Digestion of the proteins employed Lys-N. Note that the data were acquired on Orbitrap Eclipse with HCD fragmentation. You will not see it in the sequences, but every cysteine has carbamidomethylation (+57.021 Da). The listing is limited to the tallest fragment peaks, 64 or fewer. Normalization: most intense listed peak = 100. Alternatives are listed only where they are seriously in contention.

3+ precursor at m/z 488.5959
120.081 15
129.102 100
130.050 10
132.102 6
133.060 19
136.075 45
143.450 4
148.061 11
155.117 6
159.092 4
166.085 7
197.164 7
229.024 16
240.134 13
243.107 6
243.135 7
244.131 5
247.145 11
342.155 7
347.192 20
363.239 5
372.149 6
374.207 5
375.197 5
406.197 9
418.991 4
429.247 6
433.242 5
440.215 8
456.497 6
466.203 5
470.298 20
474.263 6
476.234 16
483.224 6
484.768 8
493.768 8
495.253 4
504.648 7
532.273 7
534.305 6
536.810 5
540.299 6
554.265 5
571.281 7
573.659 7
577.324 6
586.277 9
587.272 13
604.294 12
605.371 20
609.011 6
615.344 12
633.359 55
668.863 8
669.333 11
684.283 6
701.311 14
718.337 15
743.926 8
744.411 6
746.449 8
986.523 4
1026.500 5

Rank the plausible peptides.
KVLEYLNQEKAE [0.99]

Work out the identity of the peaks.
- 148.061: y1
- 347.192: y3
- 476.234: y4
- 604.294: y5
- 718.337: y6
- 470.298: b4
- 633.359: b5
- 746.449: b6
- 130.050: y1-H2O
- 586.277: y5-H2O
- 587.272: y5-NH3
- 701.311: y6-NH3
- 615.344: b5-H2O
- 372.149: NQE internal
- 406.197: LEY internal
- 136.075: immonium Y

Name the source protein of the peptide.
Secretogranin-2 (SCG2, P13521), residues 592 to 603.